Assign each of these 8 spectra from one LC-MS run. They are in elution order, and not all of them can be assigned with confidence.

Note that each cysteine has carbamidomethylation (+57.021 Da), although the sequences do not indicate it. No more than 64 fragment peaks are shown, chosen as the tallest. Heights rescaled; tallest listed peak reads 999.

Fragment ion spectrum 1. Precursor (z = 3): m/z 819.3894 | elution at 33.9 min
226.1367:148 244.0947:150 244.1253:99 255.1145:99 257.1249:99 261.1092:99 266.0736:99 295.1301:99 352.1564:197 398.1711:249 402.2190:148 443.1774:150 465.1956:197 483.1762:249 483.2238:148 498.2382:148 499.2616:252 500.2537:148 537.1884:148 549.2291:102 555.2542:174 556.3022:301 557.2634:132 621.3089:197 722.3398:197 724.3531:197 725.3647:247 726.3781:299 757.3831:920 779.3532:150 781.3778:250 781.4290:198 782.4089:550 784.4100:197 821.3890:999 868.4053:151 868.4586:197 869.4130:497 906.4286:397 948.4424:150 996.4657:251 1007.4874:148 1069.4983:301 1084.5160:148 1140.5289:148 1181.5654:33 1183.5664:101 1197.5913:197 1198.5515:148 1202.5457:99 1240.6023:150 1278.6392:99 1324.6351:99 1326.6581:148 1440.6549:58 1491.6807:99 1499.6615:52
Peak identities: none made
Best hit: none found
Measured neutral mass: 2455.146 Da

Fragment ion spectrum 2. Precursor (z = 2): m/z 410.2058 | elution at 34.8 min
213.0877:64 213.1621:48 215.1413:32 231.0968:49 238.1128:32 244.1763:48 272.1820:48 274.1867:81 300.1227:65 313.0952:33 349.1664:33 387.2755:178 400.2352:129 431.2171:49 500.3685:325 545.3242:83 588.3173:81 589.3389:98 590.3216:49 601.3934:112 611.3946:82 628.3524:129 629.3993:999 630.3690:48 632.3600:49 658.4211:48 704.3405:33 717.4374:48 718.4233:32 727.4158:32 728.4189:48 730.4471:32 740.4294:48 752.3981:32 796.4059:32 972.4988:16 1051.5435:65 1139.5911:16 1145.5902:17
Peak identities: none made
Best hit: no confident match
Measured neutral mass: 818.397 Da

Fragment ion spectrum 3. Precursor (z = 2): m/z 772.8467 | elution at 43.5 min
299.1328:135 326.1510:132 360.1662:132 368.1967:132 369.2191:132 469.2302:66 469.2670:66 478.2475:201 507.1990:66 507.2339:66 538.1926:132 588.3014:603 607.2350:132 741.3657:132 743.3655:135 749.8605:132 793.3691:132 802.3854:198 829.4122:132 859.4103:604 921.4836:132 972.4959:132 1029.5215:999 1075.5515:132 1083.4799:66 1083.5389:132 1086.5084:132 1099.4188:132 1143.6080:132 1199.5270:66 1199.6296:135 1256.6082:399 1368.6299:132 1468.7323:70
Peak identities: none made
Best hit: unassigned
Measured neutral mass: 1543.679 Da

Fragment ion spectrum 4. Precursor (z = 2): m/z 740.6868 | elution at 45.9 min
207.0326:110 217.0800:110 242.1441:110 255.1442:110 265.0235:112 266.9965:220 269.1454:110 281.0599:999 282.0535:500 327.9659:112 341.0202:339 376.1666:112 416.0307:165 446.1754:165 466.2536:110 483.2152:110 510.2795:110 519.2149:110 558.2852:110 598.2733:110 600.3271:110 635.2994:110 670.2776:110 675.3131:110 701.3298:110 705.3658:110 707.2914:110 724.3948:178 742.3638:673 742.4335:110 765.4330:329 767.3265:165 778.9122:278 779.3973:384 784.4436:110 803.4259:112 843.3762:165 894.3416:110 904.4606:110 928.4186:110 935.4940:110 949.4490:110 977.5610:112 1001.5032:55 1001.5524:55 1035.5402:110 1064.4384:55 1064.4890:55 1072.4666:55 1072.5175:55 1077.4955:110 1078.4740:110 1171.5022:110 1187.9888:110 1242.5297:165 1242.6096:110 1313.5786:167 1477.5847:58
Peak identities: none made
Best hit: none found
Measured neutral mass: 1479.359 Da

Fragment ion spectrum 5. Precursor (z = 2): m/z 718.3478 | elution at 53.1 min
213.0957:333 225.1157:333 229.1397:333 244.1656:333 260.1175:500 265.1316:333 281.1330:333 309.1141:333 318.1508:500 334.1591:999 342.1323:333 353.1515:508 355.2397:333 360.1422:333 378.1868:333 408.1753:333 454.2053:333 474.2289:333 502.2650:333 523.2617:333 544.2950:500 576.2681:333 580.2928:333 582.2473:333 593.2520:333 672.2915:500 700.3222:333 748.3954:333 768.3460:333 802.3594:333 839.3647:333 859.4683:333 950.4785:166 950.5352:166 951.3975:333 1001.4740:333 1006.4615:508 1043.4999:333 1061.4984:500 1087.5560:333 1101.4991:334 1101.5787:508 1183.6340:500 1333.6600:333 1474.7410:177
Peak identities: none made
Best hit: unassigned
Measured neutral mass: 1434.681 Da

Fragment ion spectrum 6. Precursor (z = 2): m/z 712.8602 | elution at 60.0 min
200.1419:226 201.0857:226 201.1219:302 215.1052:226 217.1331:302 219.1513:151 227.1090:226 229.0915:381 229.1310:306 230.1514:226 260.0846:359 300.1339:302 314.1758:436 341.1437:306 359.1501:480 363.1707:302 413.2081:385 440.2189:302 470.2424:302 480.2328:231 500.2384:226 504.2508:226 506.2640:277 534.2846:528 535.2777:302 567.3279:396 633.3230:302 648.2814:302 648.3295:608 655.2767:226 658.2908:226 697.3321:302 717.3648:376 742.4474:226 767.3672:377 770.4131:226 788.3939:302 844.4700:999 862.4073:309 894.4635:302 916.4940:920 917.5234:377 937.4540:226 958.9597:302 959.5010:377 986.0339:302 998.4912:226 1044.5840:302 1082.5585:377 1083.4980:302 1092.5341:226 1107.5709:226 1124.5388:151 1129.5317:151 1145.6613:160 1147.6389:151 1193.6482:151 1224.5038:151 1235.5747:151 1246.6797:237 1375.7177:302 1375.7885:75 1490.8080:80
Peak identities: none made
Best hit: no confident match
Measured neutral mass: 1423.706 Da

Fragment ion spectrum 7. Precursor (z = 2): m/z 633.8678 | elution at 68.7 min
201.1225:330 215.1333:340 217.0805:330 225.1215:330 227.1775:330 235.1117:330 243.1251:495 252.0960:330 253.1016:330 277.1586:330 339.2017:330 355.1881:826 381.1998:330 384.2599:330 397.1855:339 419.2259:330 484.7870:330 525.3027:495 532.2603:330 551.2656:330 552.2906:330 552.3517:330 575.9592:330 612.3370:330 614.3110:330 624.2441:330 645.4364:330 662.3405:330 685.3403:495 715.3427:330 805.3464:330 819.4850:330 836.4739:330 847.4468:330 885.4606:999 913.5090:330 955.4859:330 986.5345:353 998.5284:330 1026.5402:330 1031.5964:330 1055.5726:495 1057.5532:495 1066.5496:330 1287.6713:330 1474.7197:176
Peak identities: none made
Best hit: no confident match
Measured neutral mass: 1265.721 Da

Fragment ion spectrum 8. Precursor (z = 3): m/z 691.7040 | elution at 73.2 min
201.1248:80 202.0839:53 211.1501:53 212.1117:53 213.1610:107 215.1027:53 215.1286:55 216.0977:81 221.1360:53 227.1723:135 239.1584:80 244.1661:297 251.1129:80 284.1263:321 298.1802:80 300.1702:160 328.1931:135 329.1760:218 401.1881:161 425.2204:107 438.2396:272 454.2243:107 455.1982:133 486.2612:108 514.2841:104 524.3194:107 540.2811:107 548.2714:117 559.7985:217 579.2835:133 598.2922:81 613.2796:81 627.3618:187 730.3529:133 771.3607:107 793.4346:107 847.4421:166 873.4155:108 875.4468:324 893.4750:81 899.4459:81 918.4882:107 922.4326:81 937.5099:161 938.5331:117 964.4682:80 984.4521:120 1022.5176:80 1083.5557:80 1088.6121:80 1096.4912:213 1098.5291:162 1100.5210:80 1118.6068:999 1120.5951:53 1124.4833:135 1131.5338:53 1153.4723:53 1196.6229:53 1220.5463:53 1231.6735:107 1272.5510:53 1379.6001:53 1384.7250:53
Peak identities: 244.1661: y2 +PK, 438.2396: y4 +GH, 893.4750: y8, 1118.6068: y10 +PQ, 559.7985: y10 2+, 1231.6735: y11 +L, 216.0977: b2 +NT, 329.1760: b3 +L, 937.5099: b8-H2O
Best hit: NTLLVDWLPQNDLLGHPK (85%)
Calculated mass: 2072.1055 Da; Measured neutral mass: 2072.090 Da

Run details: Material from Oncorhynchus mykiss was analysed. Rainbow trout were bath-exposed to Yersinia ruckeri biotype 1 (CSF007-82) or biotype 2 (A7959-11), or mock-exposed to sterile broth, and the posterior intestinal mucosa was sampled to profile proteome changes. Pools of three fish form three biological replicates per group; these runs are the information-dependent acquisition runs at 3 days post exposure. Recorded for this sample: material: posterior intestinal mucosa; treatment: Yersinia ruckeri biotype 1 (CSF007-82) bath exposure; time: 3 days post exposure; extract: FASP tryptic digest. The peptides come from proteins digested with trypsin. The experiment used TripleTOF 5600 as its mass spectrometer.